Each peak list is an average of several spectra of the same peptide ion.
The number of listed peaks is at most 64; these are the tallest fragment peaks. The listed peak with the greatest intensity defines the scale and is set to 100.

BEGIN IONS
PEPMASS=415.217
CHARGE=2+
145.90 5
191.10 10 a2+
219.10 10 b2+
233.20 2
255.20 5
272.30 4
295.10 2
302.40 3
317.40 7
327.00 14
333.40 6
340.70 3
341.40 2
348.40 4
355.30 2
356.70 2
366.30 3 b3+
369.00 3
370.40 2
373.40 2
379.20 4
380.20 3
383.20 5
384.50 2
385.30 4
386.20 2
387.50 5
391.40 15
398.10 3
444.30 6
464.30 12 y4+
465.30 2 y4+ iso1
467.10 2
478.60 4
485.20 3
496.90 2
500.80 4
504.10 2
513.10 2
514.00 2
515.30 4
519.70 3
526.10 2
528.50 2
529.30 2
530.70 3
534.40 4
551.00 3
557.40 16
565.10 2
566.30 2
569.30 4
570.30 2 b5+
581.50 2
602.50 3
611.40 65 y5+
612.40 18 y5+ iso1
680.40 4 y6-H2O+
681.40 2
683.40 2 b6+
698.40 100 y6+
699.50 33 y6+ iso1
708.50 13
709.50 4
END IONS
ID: MSFFGLK - secure, 99%
Modified residues: none
Theoretical neutral mass: 828.4204 Da
Backbone bonds with an ion: 5 of 6
Protein match: ATP synthase subunit J, mitochondrial (atp18, O13931)
Protein's organism: Schizosaccharomyces pombe
Order not fixed by the main ion series: F4-G5

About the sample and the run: The sample derives from Schizosaccharomyces pombe. Ion dissociation was performed by CID. MS2 resolution: low (0.5 m/z tolerance).